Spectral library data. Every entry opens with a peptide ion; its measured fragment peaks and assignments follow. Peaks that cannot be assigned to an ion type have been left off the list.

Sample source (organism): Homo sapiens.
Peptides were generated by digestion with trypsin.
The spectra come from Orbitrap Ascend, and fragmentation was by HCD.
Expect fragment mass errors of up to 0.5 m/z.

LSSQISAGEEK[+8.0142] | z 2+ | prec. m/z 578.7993
137.13	39	y1-18
173.14	42	a2
183.07	22	b2-18
201.12	23	b2
284.08	28	y2
398.16	48	b4-18
416.17	32	b4
470.24	46	y4
478.88	35	y9(2+)
541.24	48	y5
569.70	50	precursor-18(2+)
628.38	93	y6
741.39	100	y7
869.32	20	y8
956.44	70	y9
1043.59	60	y10
Assignment confidence: 99%

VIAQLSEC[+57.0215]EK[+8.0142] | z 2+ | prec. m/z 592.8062
137.01	9	y1-18
185.17	51	a2
213.11	28	b2
284.19	14	b3 or y2
426.18	6	y3-18
427.12	8	y3-17
444.16	20	y3
508.26	6	b5-17
555.25	6	y4-18
583.90	16	precursor-18(2+)
660.22	40	y5
773.46	44	y6
901.37	10	y7 or b8
972.56	100	y8
Assignment confidence: 99%